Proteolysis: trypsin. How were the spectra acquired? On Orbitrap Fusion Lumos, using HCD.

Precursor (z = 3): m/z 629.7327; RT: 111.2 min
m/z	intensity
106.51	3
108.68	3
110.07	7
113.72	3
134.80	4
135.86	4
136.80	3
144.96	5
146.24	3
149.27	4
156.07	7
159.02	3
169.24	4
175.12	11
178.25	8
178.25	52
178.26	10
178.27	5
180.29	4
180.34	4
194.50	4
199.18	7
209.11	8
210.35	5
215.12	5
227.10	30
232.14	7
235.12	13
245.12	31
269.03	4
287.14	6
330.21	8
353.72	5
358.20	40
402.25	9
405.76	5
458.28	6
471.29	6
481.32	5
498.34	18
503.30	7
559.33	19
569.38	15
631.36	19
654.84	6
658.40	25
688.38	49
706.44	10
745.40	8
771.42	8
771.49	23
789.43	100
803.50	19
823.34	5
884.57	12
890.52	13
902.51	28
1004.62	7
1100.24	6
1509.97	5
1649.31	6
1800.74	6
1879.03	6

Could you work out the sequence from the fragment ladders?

Precursor at m/z 629.7327 and 3+, hence neutral mass 1886.176 Da.

Start at 19.018 (water plus a proton) and follow the y series from the C-terminus:
y1 175.12: +156.10 = R
y(n) 498.34: +323.22 = a stretch that the mass alone does not identify
y(n) 569.38: +71.04 = A
y(n) 706.44: +137.06 = H
y(n) 803.50: +97.06 = P
y(n) 890.52: +87.02 = S
Mass difference, last y ion to MH+: 996.66 = a stretch that the mass alone does not identify

b-ion series, N-terminus onward, starting at 1.007 (a proton):
b2 458.28: +457.27 = perhaps D + L/I, or E + V, or M + P, after taking off the terminal +229.16 (order unknown)
b3 559.33: +101.05 = T
b4 658.40: +99.07 = V
b5 771.49: +113.09 = L/I
b6 884.57: +113.08 = L/I

Joining the ladders at b 884.57 and y 890.52: 113.10 = L/I

So far the sequence reads <gap 457.27>TVLLLSPHA<gap 323.22>R, with masses in place of the unread parts. Leu and Ile weigh the same, so both are written L.

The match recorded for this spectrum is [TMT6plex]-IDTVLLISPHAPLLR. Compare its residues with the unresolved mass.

457.27 Da is [TMT6plex]-ID, whose residues add up to 457.274.
323.22 Da is PLL, whose residues add up to 323.221.
The whole peptide comes to 1886.156 Da, against 1886.176 measured.

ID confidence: very strong, 99%
Matched peaks: 110.07 (Imm-H), 175.12 (y1), 353.72 (y6++), 402.25 (y7++), 458.28 (b2), 481.32 (y4-NH3), 498.34 (y4), 559.33 (b3), 569.38 (y5), 658.40 (b4), 706.44 (y6), 771.49 (b5), 803.50 (y7), 884.57 (b6), 890.52 (y8)